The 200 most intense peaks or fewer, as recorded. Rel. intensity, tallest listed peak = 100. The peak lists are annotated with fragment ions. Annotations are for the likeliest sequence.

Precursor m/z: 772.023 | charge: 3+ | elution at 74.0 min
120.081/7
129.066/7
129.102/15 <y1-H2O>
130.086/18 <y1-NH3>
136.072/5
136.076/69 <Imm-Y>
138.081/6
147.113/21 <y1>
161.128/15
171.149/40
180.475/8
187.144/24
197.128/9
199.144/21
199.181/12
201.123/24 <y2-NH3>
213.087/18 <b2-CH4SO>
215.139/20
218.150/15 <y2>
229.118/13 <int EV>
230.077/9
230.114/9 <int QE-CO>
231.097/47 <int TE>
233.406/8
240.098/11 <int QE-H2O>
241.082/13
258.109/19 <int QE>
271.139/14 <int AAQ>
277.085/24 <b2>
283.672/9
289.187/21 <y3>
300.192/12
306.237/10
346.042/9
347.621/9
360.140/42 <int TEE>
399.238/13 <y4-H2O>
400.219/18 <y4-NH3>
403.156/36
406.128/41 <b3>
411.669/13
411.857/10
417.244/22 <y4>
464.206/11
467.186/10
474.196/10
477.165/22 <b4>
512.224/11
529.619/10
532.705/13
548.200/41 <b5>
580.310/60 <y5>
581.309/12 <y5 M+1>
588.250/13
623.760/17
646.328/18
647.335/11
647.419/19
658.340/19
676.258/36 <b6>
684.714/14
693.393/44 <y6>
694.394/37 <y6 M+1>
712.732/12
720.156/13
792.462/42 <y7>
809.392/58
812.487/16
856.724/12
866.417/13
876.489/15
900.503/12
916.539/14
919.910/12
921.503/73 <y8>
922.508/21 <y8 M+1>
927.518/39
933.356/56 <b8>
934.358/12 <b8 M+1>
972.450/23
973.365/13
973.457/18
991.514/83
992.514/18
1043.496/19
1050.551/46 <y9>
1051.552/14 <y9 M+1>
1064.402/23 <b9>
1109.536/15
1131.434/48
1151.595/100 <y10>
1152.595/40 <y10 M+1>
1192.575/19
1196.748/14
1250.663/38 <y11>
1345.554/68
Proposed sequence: M[+15.9949]EEAAQEQMVTEEVLYQAAK (99%)
Molecular formula: C97H156N24O37S2
Explained intensity: 53%
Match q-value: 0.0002
Protein: peptidylprolyl isomerase (THSYN_23070, A0A2K8UH35)
Residues: 89-108
Protein's organism: Candidatus Thiodictyon
Precursor neutral mass: 2313.047 Da
Order not shown by the fragments: M1-E2, E7-Q8

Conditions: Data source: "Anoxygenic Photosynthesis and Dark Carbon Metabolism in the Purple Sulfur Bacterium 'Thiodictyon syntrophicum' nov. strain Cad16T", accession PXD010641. Sample: Candidatus Thiodictyon syntrophicum str. Cad16. The sample: strain: Cad16T; genome: GCA_002813775.1; material: cells from in situ dialysis bag culture; medium: autotrophic Pfennig's medium II; setting: Lake Cadagno chemocline, in situ. Cleavage enzyme: trypsin. Fragmentation was carried out by HCD, with Q Exactive as the instrument.